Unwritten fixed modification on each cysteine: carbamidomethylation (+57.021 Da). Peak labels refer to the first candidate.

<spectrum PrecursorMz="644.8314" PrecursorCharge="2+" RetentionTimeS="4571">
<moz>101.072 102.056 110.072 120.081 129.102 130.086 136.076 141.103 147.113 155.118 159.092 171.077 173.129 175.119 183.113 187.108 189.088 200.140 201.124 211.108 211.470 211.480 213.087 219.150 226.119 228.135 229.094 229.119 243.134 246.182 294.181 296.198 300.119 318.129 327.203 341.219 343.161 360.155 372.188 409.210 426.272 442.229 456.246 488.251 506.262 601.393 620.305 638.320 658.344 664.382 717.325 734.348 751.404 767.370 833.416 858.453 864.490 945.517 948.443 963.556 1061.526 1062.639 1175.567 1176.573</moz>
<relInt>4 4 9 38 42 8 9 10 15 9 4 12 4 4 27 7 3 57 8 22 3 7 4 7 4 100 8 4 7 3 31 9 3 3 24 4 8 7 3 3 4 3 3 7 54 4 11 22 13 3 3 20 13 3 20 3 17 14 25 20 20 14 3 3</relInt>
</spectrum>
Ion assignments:
147.113 y1+ +K
294.181 y2+ +F
409.210 y3+ +D
506.262 y4+ +P
620.305 y5+ +N
734.348 y6+ +N
833.416 y7+ +V
948.443 y8+ +D
1061.526 y9+ +L
1175.567 y10+ +N
228.135 b2+ +IN
341.219 b3+ +L
456.246 b4+ +D
129.102 y1-H2O+
130.086 y1-NH3+
488.251 y4-H2O+
717.325 y6-NH3+
211.108 b2-NH3+
200.140 a2+
201.124 internal-LD-CO
213.087 internal-PD
229.094 internal-NN
229.119 internal-LD
343.161 internal-NLD
360.155 internal-PDF
442.229 internal-NLDV
120.081 imm. F
1176.573 y10+ 13C
Putative IDs: {"INLDVNNPDFK": 0.99}
Mods: none; Elemental formula: C57H89N15O19; Calculated monoisotopic mass: 1287.6459 Da; Share of listed intensity explained: 63%; Cleavages seen: 10 of 10; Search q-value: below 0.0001; Organism: Homo sapiens; Observed mass: 1287.648 Da; Peptide ends: one end was not made by the enzyme; Order taken from the database: none

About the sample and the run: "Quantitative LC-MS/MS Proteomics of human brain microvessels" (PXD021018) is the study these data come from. Species: Homo sapiens. The sample: material: brain microvessels; extract: tryptic peptides (FASP). The digest was prepared with trypsin. Spectra were acquired by HCD fragmentation; the instrument was Q Exactive HF.